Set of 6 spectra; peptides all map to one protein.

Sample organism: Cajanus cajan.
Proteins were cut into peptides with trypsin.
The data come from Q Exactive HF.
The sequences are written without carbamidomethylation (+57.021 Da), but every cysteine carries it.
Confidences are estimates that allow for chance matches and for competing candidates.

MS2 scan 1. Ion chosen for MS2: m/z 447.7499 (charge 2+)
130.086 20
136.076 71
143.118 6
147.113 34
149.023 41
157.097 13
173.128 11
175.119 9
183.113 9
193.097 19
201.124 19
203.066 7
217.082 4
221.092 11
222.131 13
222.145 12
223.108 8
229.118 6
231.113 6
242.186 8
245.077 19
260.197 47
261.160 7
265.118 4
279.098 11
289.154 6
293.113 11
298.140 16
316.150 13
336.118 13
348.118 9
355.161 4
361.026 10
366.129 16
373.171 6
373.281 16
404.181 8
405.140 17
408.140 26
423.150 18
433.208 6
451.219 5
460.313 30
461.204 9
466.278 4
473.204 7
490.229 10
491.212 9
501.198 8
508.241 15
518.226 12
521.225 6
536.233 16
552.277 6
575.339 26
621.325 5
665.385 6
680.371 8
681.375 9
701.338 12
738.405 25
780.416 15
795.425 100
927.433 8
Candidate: VGYDSLLK, secure
Labelled peaks:
y7 795.43
Y immonium 136.08
y2 260.20
y1 147.11
y4 460.31
y5 575.34
y6 738.41
y1-NH3 130.09
int(SL) 201.12
int(GY-CO) 193.10
int(GYDS) 423.15
int(YDS) 366.13
int(DSL-H2O) 298.14
y3 373.28
int(DSL) 316.15
int(GYD) 336.12
b2 157.10
y4-NH3^2+ 222.15
int(YD) 279.10
int(GY) 221.09
int(SL-CO) 173.13
int(YDS-H2O) 348.12
int(SL-H2O) 183.11
y2-H2O 242.19
int(DS) 203.07

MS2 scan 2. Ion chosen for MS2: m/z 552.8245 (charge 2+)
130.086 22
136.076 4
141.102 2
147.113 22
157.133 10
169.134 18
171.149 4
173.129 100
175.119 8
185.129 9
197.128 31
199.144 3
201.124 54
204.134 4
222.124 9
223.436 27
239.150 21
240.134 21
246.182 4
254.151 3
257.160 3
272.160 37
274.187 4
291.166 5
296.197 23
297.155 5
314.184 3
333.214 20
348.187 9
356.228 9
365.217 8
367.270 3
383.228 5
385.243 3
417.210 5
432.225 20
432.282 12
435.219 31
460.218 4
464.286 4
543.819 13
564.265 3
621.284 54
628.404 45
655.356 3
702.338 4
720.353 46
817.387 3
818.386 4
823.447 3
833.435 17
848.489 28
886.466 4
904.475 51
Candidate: QKGYPVVSVK, secure
Labelled peaks:
y6 628.40
y8 848.49
int(PVV) 296.20
y1-NH3 130.09
y1 147.11
b2-H2O 239.15
b2-NH3 240.13
y3 333.21
p-H2O^2+ 543.82
y4 432.28
int(PVVS) 383.23
b3-NH3 297.16
b4-NH3 460.22
y2 246.18
Y immonium 136.08
b6-H2O 655.36
b3 314.18
b2 257.16
Probable second peptide in the scan: TVALVGESGSGK (2+, m/z 552.80): b2 201.12, y2 204.13, b3 272.16, y3 291.17, y4 348.19, b4 385.24, y5 435.22, y6 564.27, y7 621.28, y8 720.35, y9 833.44, y10 904.48

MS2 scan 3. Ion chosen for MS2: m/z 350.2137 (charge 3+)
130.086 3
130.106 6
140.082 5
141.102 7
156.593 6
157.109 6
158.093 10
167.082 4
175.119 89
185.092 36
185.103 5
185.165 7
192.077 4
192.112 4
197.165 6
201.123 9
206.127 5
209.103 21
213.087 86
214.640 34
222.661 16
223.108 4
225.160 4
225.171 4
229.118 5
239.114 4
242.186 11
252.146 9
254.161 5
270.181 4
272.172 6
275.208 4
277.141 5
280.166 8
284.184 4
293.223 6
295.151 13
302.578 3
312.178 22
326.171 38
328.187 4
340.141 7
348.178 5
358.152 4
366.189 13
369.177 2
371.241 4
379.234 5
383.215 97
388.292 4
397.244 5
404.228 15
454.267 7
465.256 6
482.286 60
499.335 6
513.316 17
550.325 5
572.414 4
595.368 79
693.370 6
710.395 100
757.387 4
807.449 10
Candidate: LKPDLVAHR, secure
Labelled peaks:
y6 710.40
y3 383.22
y1 175.12
int(PD) 213.09
y5 595.37
y4 482.29
int(PDL) 326.17
int(PD-CO) 185.09
y2 312.18
int(AH) 209.10
y7^2+ 404.23
y3-NH3 366.19
y2-NH3 295.15
b2 242.19
y7 807.45
y1-NH3 158.09
int(DL-CO) 201.12
b4 454.27
y4-NH3 465.26
y1-H2O 157.11
y2^2+ 156.59
y6-NH3 693.37
b5-NH3 550.33
int(DL) 229.12
y3^2+ 192.11
b2-NH3 225.16
int(DLV) 328.19

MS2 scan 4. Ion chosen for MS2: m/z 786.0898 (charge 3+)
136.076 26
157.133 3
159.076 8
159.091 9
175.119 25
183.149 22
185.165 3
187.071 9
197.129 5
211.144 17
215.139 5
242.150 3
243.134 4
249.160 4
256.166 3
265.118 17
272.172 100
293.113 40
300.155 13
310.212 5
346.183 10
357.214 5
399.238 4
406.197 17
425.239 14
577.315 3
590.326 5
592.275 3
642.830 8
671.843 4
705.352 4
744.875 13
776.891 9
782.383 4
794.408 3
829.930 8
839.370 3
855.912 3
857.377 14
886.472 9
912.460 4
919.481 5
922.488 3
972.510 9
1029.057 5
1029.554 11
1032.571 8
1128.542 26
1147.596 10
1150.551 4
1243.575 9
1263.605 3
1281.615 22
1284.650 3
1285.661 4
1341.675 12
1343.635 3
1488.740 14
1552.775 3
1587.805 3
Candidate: GEILTALAVFGHDLTLDEASKR, secure
Labelled peaks:
y1 175.12
y13 1488.74
b3 300.16
y13^2+ 744.88
y12 1341.68
y19^2+ iso1 1029.55
y10 1147.60
y18^2+ 972.51
b2 187.07
y16^2+ 886.47
y15^2+ 829.93
y11^2+ 642.83
y9 1032.57
a2 159.08
y8 919.48
int(TALA) 357.21
y5 590.33
y19^2+ 1029.06
y6 705.35
y11 iso1 1285.66
y11 1284.65
y14 1587.81
y14^2+ 794.41
int(ALA) 256.17

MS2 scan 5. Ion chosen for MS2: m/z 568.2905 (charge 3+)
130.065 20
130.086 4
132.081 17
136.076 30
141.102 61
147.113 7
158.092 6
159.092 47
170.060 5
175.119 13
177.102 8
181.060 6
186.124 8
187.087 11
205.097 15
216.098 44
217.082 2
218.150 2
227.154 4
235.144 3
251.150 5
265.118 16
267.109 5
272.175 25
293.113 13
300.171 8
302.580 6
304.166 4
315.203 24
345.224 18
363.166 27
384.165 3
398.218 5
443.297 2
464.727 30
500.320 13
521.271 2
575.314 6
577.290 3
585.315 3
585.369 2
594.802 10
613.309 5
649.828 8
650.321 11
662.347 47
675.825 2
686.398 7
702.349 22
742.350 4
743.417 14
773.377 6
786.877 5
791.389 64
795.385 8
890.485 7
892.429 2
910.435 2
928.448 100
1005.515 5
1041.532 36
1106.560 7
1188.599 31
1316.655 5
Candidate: IWSQFLHESTEGLR, secure
Labelled peaks:
y8 928.45
y7 791.39
W immonium 159.09
y6 662.35
int(SQ) 216.10
y10 1188.60
y8^2+ 464.73
int(SQF) 363.17
a2 272.18
y12^2+ 702.35
y3 345.22
y1 175.12
y11-NH3^2+ 650.32
y10^2+ 594.80
y13^2+ 795.39
y11-H2O^2+ 649.83
b2 300.17
y5 575.31
y1-NH3 158.09
y7-H2O 773.38
int(HE) 267.11
y13-NH3^2+ 786.88
int(FLH) 398.22
int(LH) 251.15
y11 1316.66
int(ES) 217.08
y8-H2O 910.44

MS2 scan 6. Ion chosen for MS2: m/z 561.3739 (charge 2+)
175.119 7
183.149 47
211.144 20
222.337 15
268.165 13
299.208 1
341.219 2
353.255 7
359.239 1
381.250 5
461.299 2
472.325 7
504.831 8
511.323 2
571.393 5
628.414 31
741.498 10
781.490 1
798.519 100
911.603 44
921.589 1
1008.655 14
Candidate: IPIGLGVLAIR, secure
Labelled peaks:
y8 798.52
a2 183.15
y9 911.60
y6 628.41
b2 211.14
y10 1008.66
int(PIG) 268.17
y7 741.50
y10^2+ 504.83
y1 175.12
a4 353.26
y4 472.33
b4 381.25
y5 571.39
int(IGLG) 341.22
y3 359.24
y8-NH3 781.49

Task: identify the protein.
Aminopeptidase (KK1_040231, A0A151R7C2).

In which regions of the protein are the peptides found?
LKPDLVAHR (23-31), IPIGLGVLAIR (96-106), IWSQFLHESTEGLR (350-363), QKGYPVVSVK (454-463), GEILTALAVFGHDLTLDEASKR (660-681), VGYDSLLK (716-723).

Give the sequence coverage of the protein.
8% of the sequence (74 out of 873 residues).